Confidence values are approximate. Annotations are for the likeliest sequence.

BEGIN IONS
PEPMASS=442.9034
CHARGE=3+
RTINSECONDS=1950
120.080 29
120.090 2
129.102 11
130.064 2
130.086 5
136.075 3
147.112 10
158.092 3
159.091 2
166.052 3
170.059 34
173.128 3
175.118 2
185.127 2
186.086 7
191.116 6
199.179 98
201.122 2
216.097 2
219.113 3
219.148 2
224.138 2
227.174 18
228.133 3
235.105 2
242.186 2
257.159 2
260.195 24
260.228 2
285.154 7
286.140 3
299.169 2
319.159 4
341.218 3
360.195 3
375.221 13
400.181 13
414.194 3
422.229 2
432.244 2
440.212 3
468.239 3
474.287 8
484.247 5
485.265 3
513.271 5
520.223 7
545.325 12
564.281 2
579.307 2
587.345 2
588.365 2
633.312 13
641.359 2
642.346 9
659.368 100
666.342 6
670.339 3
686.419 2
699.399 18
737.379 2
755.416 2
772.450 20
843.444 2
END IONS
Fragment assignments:
m/z 175.12: y1
m/z 360.20: y3
m/z 520.22: y4
m/z 633.31: y5
m/z 843.44: y7
m/z 422.23: y7²⁺
m/z 185.13: b2
m/z 484.25: b5
m/z 158.09: y1-NH3
m/z 564.28: b6-NH3
Candidate: LAANNPLLC(cam)GQR
P(correct): 90%
Runners-up: none in contention
Mods: carbamidomethylation on C9 | Elemental formula: C55H95N19O17S | Calculated mass: 1325.6874 Da | Error: +0.7 ppm | Share of listed intensity explained: 7% | Bond coverage: 6 of 11 | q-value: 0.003 | Order not shown by the fragments: L1-A2, A3-N5, P6-L7, G10-Q11

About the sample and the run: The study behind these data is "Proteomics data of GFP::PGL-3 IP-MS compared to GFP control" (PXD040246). The sample was prepared from Caenorhabditis elegans. Proteins were digested with trypsin. Fragment spectra were generated by HCD and measured on Orbitrap Exploris 480.